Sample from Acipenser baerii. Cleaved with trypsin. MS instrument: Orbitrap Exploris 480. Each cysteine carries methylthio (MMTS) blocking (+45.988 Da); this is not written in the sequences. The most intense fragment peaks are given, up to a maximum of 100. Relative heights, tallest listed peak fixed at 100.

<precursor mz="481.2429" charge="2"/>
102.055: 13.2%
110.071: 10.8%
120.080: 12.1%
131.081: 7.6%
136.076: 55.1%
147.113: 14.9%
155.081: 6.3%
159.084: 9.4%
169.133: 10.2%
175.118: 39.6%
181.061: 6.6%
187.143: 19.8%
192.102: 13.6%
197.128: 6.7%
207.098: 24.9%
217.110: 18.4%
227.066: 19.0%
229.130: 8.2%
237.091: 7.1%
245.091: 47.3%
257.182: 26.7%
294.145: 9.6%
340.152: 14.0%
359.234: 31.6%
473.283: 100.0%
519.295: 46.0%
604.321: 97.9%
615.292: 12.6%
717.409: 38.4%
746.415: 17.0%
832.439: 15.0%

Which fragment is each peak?
* 175.118 = y1
* 359.234 = y3
* 473.283 = y4
* 604.321 = y5
* 717.409 = y6
* 832.439 = y7
* 229.130 = y2-17
* 227.066 = b2-18
* 340.152 = b3-18
* 102.055 = a1

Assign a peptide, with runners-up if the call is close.
EDLMNIAR
Conf.: 99%

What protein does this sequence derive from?
T-complex protein 1 subunit beta (EOD39_18004, A0A444V1X6, Acipenser ruthenus), residues 176 to 183; it is shared, with other genes numbering 2.